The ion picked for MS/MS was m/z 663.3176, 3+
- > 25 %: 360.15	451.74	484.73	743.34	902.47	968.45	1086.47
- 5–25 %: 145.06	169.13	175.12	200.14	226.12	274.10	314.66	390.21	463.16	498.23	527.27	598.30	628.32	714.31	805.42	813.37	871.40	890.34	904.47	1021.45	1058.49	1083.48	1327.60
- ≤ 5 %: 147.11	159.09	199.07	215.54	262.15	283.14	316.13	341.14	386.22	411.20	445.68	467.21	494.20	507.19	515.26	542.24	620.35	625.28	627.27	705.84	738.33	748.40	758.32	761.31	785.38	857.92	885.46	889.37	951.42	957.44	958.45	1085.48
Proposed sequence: SGQ[+0.9840]SEDRQ[+0.9840]PVPGQQMTLK (0.98)
PTMs: deamidation on Q3 and deamidation on Q8 | Theoretical neutral mass: 1986.9317 Da | Precursor mass error: -0.4 ppm | Matched intensity: 41% | Protein: Complement C3 (C3, P01024) | Protein positions: 567-584 | Protein's organism: Homo sapiens | Neutral mass: 1986.931 Da
Assignments:
b2	145.06
y1	147.11
b3	274.10
internal-PGQ	283.14
internal-PGQQ	411.20
b8^2+	445.68
y8^2+	451.74
b9^2+	494.20
internal-DRQ[+0.9840]P	498.23
internal-PGQQM	542.24
y5	620.35
y6	748.40
b7	761.31
y7	805.42
y15^2+	857.92
b8	890.34
y8	902.47
b10	1086.47

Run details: The sample originates from Homo sapiens. The sample: material: depleted plasma; treatment: adalimumab; clinical group: axial spondyloarthritis, non-responder. Proteins were subjected to digestion with trypsin. Instrument = Q Exactive HF.